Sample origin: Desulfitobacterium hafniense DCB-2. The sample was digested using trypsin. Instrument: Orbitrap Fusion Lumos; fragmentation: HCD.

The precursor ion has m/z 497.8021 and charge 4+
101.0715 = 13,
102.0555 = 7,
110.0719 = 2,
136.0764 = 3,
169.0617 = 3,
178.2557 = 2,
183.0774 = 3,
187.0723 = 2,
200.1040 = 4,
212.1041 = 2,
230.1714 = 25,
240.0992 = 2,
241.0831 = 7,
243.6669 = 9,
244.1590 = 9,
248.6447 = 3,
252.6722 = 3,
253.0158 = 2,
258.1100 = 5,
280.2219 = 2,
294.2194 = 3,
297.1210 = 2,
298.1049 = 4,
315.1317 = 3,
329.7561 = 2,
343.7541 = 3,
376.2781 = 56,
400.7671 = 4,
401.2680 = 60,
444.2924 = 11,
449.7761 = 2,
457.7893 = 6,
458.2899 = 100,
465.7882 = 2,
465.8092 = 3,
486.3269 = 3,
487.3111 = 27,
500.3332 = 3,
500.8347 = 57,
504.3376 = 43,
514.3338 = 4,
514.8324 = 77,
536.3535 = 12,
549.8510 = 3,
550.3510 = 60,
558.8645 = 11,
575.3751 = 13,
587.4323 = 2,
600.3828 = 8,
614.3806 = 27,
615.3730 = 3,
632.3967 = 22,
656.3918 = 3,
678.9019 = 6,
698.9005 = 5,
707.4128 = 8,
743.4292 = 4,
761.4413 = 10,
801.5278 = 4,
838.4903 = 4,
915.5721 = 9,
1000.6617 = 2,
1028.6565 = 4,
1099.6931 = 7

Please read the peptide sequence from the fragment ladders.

Precursor m/z 497.8021, charge 4+, neutral mass 1987.179 Da.

Reading from the C-terminal end, the y series starts at water plus a proton (19.018):
y1 376.2781: +357.2603 = K(+229.16)
y2 504.3376: +128.0595 = Q
y3 575.3751: +71.0375 = A
y4 632.3967: +57.0216 = G
y5 761.4413: +129.0446 = E
Subtract the last y ion from the whole peptide (MH+): 1226.75 = a gap (residues unknown)

The b-ion series, read from the N-terminus, with a start of 1.007 (one proton):
b1 587.4323: +586.4250 = K(+229.16) with the terminal +229.16
b3 801.5278: +214.0955 = a gap (could be D + V, in either order)
b4 915.5721: +114.0443 = N
b5 1028.6565: +113.0844 = L/I
b6 1099.6931: +71.0366 = A

Between the cleavages of b 1099.6931 and y 761.4413, by the precursor mass: 128.06 = Q

The steps fix (tmt)-K(tmt)[214.0955]NLAQEGAQK(tmt), where a mass stands for residues that they leave open. Any L could be I.

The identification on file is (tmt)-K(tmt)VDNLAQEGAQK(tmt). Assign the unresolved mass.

Gap 214.0955 -> VD (214.095)
Calculated mass 1987.167 Da; observed 1987.179 Da.

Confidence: 99%
Explained peaks: {"376.28": "y1+", "504.34": "y2+", "252.67": "y2++", "575.38": "y3+", "632.40": "y4+", "761.44": "y5+", "587.43": "b1+", "294.22": "b1++", "343.75": "b2++", "801.53": "b3+", "401.27": "b3++", "915.57": "b4+", "458.29": "b4++", "1028.66": "b5+", "514.83": "b5++", "1099.69": "b6+", "550.35": "b6++", "614.38": "b7++", "678.90": "b8++", "707.41": "b9++", "486.33": "y2-H2O+", "487.31": "y2-NH3+", "244.16": "y2-NH3++", "615.37": "y4-NH3+", "743.43": "y5-H2O+", "449.78": "b4-NH3++", "698.90": "b9-NH3++", "1000.66": "a5+", "169.06": "int(EG-H2O)", "187.07": "int(EG)", "200.10": "int(AQ)", "240.10": "int(QE-H2O)", "258.11": "int(QE)", "297.12": "int(QEG-H2O)", "315.13": "int(QEG)", "101.07": "immonium Q", "102.06": "immonium E", "230.17": "whole tag"}